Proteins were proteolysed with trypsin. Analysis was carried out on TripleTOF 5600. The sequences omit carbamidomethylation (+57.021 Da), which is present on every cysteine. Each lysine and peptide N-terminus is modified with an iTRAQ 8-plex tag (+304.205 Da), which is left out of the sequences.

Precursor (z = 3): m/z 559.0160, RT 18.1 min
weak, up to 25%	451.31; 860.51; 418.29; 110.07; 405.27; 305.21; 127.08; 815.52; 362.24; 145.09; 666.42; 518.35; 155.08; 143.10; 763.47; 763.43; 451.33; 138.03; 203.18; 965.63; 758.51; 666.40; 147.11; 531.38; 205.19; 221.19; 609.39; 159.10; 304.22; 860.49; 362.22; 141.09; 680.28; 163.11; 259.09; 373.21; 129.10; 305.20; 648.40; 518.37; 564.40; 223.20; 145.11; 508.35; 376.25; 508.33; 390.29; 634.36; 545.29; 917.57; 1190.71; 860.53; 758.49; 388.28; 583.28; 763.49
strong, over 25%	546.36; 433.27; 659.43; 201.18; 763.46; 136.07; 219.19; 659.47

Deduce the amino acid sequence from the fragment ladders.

Precursor m/z = 559.0160, charge = 3+, neutral mass = 1674.026 Da.

Starting from water plus a proton (19.018), the y series reads from the C-terminus:
y1 451.31: +432.29 = K(+304.21)
y2 508.35: +57.04 = G
y3 609.39: +101.04 = T
y4 666.40: +57.01 = G
y5 763.46: +97.06 = P
y6 860.51: +97.05 = P
Delta (MH+ - last y): 814.52 = residues not identified by this step

b ions, from the N-terminus, starting at a proton (1.007):
b1 362.24: +361.23 = G with the terminal +304.21
b2 433.27: +71.03 = A
b3 546.36: +113.09 = L/I
b4 659.43: +113.07 = L/I
b5 758.51: +99.08 = V
b6 815.52: +57.01 = G

Sequence matched: GALLVGPPGTGK (theoretical mass 1674.029 Da). The steps do not tell L from I, so the letters chosen there are not shown by the ladders.

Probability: 99%
Fragment ions:
546.36 → b3
433.27 → b2
659.43 → b4
763.46 → y5
451.31 → y1
860.51 → y6
405.27 → a2
815.52 → b6
362.24 → b1
518.35 → a3
758.51 → b5
666.40 → y4
609.39 → y3
305.20 → y3(2+)
648.40 → y4-18
508.35 → y2